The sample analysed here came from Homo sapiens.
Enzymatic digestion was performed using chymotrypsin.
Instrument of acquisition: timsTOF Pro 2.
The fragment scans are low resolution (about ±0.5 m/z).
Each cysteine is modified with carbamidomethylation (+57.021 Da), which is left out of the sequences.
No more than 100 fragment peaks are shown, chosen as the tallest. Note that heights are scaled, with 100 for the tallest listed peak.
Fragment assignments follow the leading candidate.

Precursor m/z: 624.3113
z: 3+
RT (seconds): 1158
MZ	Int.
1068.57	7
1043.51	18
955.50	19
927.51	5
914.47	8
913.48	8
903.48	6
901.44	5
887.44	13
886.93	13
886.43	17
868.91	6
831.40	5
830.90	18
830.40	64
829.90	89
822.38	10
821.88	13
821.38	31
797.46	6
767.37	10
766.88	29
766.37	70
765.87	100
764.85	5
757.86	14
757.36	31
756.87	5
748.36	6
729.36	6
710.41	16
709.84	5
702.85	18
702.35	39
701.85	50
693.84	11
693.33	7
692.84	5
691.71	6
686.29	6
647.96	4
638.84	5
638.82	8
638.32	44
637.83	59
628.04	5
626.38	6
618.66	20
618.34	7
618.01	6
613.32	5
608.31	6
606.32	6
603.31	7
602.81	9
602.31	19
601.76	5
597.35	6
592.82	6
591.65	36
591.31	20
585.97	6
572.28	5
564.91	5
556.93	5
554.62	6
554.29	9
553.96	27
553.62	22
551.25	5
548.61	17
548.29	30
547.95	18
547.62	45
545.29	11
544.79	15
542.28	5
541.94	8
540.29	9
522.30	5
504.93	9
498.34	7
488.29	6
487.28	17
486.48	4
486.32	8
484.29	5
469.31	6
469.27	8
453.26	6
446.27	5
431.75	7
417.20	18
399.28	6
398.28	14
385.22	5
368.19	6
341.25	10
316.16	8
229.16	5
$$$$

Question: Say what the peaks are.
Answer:
y3+ 417.20
y8++ 487.28
y9++ 544.79
y10++ 602.31
y11++ 637.83
y12++ 701.85
y13++ 765.87
y14++ 829.90
y14+++ 553.96
y15++ 886.43
y15+++ 591.65
b3+ 341.25
b4+ 469.27
b5+ 597.35
y5-H2O+ 626.38
p-H2O+++ 618.66

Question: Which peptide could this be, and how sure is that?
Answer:
1. VLQQQADDAEERAERL (confident)